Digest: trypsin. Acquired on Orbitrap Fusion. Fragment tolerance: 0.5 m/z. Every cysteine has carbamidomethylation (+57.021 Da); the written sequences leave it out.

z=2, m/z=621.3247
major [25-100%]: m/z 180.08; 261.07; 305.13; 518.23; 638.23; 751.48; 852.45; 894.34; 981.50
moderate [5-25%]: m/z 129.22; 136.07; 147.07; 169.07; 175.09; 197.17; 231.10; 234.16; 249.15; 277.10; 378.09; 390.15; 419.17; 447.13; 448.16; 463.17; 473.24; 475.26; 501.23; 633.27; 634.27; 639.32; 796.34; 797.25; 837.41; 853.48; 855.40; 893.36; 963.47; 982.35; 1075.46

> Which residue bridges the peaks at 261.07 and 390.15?
The residue mass of glutamate (E) is 129.04, which matches the gap of 129.08.

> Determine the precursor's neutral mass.
Applying (m/z − 1.00728) × 2 yields 1240.635 Da.

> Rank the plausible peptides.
{"LM[Oxidation]ETLYGIASK": "99%"}

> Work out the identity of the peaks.
y_1 +K (147.07), y_2 +S (234.16), y_3 +A (305.13), y_5 +GI (475.26), y_6 +Y (638.23), y_7 +L (751.48), y_8 +T (852.45), y_9 +E (981.50), b_2 +LM[Oxidation] (261.07), b_3 +E (390.15), y_9-H2O (963.47), b_4-H2O (473.24), a_4 (463.17), a_7 (796.34), immonium Y (136.07), y_6 13C (639.32), y_8 13C (853.48)

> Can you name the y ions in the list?
y1, y2, y3, y5, y6, y7, y8 and y9.

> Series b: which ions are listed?
b2 and b3.

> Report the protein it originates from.
ABC-1 (Tery_3425, Q10Z03), residues 332 to 342.